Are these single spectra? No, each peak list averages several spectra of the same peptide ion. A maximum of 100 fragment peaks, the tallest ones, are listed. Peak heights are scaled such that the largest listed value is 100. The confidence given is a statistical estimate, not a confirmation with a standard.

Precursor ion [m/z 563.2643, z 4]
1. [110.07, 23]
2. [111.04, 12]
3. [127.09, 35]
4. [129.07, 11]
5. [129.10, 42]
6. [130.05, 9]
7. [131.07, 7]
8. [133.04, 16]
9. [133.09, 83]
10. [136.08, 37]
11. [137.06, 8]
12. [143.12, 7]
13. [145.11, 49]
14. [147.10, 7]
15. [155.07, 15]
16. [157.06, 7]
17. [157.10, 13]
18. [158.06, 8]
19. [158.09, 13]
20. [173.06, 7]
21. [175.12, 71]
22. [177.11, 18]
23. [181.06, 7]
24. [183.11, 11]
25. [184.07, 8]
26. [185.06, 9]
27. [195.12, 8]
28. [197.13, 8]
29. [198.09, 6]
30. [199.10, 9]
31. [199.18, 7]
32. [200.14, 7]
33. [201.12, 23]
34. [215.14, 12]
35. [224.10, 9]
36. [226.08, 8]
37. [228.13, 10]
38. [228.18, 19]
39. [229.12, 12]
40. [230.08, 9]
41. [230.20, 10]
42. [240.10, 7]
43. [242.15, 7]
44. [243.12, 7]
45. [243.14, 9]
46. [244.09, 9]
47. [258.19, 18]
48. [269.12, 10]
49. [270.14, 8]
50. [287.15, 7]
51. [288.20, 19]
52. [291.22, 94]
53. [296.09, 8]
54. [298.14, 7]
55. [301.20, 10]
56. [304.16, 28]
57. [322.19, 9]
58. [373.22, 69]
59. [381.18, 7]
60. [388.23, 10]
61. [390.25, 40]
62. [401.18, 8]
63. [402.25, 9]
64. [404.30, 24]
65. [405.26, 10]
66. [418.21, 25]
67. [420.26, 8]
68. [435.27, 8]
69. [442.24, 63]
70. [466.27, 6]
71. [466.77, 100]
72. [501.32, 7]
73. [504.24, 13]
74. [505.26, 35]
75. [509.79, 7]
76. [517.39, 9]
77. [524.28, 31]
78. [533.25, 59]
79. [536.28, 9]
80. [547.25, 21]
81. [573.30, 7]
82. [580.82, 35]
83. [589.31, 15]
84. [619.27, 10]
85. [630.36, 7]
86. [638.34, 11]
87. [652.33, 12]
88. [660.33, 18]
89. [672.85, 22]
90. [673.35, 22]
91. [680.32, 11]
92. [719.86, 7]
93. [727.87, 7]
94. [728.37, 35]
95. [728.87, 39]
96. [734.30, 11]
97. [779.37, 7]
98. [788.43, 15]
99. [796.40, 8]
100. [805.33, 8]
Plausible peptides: {"(itraq4)-IDC(cam)FQS(ph)DIDK(itraq4)LENER": 0.99}
Cleavages seen: 13 of 14
Interpreted peaks: immonium C(cam) at 133.04; intact tag at 145.11; y1-NH3 at 158.09; y1 at 175.12; a1 at 230.20; b1 at 258.19; y2 at 304.16; b2 at 373.22; y3-NH3 at 401.18; y3 at 418.21; y6++ at 466.77; int IDK(itraq4) at 501.32; a3 at 505.26; y7++ at 524.28; b3 at 533.25; y4 at 547.25; y8++ at 580.82; int DK(itraq4)LE at 630.36; y9++ at 638.34; a4 at 652.33; y5 at 660.33; y10-H3PO4++ at 672.85; y10-H3PO4++ iso1 at 673.35; b4 at 680.32

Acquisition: Material from Plasmodium falciparum was analysed. Precursor fragmentation: HCD.